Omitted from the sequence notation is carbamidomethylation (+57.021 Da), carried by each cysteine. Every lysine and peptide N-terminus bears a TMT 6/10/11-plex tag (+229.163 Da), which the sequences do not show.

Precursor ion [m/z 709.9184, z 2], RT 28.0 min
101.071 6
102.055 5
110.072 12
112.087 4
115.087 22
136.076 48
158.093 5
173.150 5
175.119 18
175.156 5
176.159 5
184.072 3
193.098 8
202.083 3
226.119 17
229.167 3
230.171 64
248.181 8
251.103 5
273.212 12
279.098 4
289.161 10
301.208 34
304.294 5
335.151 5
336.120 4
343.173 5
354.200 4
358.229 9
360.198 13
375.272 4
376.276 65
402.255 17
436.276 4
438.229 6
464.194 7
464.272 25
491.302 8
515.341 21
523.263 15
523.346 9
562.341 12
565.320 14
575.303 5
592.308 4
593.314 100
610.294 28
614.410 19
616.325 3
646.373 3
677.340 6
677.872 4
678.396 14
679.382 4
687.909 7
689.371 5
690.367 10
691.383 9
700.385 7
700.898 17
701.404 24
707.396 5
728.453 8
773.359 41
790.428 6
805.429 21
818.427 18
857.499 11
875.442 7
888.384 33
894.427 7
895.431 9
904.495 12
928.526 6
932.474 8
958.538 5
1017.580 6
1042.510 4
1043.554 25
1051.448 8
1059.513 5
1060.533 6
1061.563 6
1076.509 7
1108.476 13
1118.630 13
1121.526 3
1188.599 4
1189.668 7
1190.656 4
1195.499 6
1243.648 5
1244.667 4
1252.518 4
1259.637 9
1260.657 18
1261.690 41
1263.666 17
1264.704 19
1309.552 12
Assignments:
m/z 376.276: y1 +K
m/z 491.302: y2 +D
m/z 562.341: y3 +A
m/z 691.383: y4 +E
m/z 805.429: y5 +N
m/z 904.495: y6 +V
m/z 1017.580: y7 +L
m/z 1118.630: y8 +T
m/z 301.208: b1 +A
m/z 402.255: b2 +T
m/z 515.341: b3 +L
m/z 614.410: b4 +V
m/z 728.453: b5 +N
m/z 857.499: b6 +E
m/z 928.526: b7 +A
m/z 1043.554: b8 +D
m/z 273.212: a1
m/z 701.404: p-NH3^2
m/z 102.055: immonium E
m/z 230.171: whole tag
Assignment: ATLVNEADK
Posterior probability: 99%
Intensity explained: 31% | Bond coverage: 8 of 8 | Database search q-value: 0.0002 | Source protein: Aminopeptidase N (Anpep, P15684) | Protein's organism: Rattus norvegicus

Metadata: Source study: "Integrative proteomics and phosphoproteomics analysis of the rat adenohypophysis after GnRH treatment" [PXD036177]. Species: Rattus norvegicus. Digestion enzyme: trypsin. Spectra from Q Exactive HF, fragmentation method HCD.